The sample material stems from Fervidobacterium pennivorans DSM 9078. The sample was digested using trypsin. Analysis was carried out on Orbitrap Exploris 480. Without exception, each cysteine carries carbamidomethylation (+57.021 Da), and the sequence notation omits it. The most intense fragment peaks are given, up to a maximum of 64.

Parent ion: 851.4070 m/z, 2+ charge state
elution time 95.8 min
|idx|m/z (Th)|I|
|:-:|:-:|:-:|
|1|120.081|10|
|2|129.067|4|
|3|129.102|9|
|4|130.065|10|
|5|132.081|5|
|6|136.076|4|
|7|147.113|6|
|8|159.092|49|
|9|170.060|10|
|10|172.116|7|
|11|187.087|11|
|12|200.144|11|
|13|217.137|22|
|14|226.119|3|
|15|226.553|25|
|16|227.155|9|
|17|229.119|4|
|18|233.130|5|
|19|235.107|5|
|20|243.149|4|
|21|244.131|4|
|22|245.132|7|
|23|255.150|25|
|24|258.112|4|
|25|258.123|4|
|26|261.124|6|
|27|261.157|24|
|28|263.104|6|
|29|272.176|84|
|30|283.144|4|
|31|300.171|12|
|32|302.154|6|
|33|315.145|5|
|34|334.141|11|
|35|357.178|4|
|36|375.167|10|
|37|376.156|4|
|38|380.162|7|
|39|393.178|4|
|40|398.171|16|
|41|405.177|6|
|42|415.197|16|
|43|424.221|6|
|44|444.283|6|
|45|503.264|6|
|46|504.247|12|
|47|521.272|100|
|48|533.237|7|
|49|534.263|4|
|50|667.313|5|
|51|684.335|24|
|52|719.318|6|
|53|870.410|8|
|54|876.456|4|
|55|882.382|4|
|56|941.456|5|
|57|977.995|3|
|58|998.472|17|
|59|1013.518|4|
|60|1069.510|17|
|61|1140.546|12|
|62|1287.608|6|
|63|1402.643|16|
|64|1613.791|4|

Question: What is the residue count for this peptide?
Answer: Residue count: 14.

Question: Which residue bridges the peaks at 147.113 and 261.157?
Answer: Gap: 114.044 | Match: asparagine (N) | Residue mass: 114.043

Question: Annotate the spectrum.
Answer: {"imm. F": 120.081, "int. AG": 129.067, "y1-H2O": 129.102, "imm. Y": 136.076, "y1": 147.113, "imm. W": 159.092, "int. ID": 229.119, "int. YP-CO": 233.130, "int. DF-CO": 235.107, "y2-NH3": 244.131, "int. AW": 258.123, "int. YP": 261.124, "y2": 261.157, "int. DF": 263.104, "a2": 272.176, "b2": 300.171, "int. GAW": 315.145, "int. DFA": 334.141, "int. PYN": 375.167, "int. DFAA": 405.177, "b3": 415.197, "y3": 424.221, "y4-H2O": 503.264, "y4-NH3": 504.247, "y4": 521.272, "y5-NH3": 667.313, "y5": 684.335, "y6": 870.410, "y7": 941.456, "y8": 998.472, "y9": 1069.510, "y10": 1140.546, "y11": 1287.608, "y12": 1402.643}

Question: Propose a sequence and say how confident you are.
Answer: {"WIDFAAGAWYPYNK": "very strong"}

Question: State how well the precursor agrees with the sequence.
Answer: We calculate m/z 851.4066, so the error is +0.4 ppm.

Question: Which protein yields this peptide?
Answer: Uncharacterized protein (Ferpe_1343, H9UD27), residues 735 to 748.